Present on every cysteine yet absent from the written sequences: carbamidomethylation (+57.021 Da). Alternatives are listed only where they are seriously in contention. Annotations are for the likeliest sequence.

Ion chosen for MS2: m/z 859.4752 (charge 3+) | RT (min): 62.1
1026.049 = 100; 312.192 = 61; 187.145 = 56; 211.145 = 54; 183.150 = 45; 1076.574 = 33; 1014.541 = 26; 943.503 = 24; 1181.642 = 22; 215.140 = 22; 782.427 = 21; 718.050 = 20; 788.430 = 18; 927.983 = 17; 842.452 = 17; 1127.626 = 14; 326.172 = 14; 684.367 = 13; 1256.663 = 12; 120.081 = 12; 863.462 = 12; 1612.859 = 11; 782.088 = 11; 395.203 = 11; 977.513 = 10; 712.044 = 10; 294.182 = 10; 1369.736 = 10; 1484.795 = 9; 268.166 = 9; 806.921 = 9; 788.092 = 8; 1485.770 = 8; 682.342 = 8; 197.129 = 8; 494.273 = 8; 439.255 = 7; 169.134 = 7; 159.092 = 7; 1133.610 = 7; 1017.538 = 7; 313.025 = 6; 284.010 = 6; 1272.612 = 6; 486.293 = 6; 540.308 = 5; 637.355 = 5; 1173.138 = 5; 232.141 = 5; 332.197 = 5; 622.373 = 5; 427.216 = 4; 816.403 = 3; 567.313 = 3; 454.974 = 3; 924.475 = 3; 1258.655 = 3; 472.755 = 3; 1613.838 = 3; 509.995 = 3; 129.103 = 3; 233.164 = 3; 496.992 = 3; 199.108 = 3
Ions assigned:
232.141 y(2) +GR
395.203 y(3) +Y
494.273 y(4) +V
622.373 y(5) +K
842.452 y(7) +GY
943.503 y(8) +T
1014.541 y(9) +A
1127.626 y(10) +L
1256.663 y(11) +E
1369.736 y(12) +L
1484.795 y(13) +D
1612.859 y(14) +Q
806.921 y(14)++
863.462 y(15)++ +I
927.983 y(16)++ +E
977.513 y(17)++ +V
1026.049 y(18)++ +P
1076.574 y(19)++ +T
1181.642 y(21)++ +PL
788.092 y(21)+++
215.140 b(2) +TI
312.192 b(3) +P
1173.138 b(21)++
1017.538 y(18)-NH3++
197.129 b(2)-H2O
294.182 b(3)-H2O
187.145 a(2)
183.150 int. IP-CO
199.108 int. TP
211.145 int. IP
326.172 int. PVE
439.255 int. PVEI
567.313 int. PVEIQ
637.355 int. PLTPVE
682.342 int. PVEIQD
788.430 y(21)+++ isotope
Suggested sequence: TIPLTPVEIQDLELATGYKVYGR, probability 99%
Modifications: none; Chemical formula: C118H190N28O36; Theoretical neutral mass: 2575.3898 Da; Error: +5.4 ppm; Cleavages seen: 19 of 22; From protein: Interleukin-27 receptor subunit alpha (IL27RA, Q6UWB1); Position in protein: 185-207; Organism: Homo sapiens; Neutral mass: 2575.404 Da; Residues the ladder does not order: T1-I2, G17-Y18, G22-R23

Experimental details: The sample originates from Homo sapiens. Proteolysis was carried out with trypsin. Which fragmentation method? HCD.